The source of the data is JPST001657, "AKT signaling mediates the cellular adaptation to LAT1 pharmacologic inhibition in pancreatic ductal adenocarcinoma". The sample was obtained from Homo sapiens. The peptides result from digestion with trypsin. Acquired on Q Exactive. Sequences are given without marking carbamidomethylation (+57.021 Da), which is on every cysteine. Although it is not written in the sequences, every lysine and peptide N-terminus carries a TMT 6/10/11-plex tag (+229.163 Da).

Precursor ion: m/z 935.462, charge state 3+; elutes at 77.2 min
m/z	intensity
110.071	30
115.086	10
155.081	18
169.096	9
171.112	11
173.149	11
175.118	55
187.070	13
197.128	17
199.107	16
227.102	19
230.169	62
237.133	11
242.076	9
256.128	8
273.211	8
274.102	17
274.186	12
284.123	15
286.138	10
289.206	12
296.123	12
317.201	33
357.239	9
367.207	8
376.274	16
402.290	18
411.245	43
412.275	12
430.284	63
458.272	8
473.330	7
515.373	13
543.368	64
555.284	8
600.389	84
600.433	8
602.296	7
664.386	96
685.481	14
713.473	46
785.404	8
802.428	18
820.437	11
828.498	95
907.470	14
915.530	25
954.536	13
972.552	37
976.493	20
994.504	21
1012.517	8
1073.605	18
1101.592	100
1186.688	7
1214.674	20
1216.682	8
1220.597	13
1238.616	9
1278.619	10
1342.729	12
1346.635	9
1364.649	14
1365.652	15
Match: SLLGLDSGELQSGPESSSS(ph)PGVHVR [95%]
Chemical formula: C112[13C]4H192N32[15N]O45P | Theoretical neutral mass: 2803.3592 Da | Share of listed intensity explained: 84% | Organism: Homo sapiens | Neutral mass: 2803.364 Da
Interpreted peaks:
| m/z | ion |
|---|---|
| 110.071 | immonium H |
| 155.081 | internal GP |
| 171.112 | internal LG |
| 175.118 | y1 |
| 187.070 | internal GE |
| 199.107 | internal PE-CO |
| 227.102 | internal PE |
| 230.169 | cleaved tag |
| 237.133 | internal VH |
| 274.102 | internal SGE |
| 274.186 | y2 |
| 284.123 | internal GPE |
| 286.138 | internal GLD |
| 289.206 | a1 |
| 317.201 | b1 |
| 367.207 | y7-H3PO4++ |
| 402.290 | a2 |
| 411.245 | y3 |
| 412.275 | b2-H2O |
| 430.284 | b2 |
| 515.373 | a3 |
| 543.368 | b3 |
| 600.389 | b4 |
| 664.386 | y6 |
| 685.481 | a5 |
| 713.473 | b5 |
| 820.437 | y8-H3PO4 |
| 828.498 | b6 |
| 907.470 | y9-H3PO4 |
| 915.530 | b7 |
| 954.536 | b8-H2O |
| 972.552 | b8 |
| 994.504 | y10-H3PO4 |
| 1073.605 | a9 |
| 1101.592 | b9 |
| 1186.688 | a10 |
| 1214.674 | b10 |
| 1220.597 | y12-H3PO4 |
| 1342.729 | b11 |
| 1364.649 | y14-H3PO4 |
| 1365.652 | y14-H3PO4 isotope |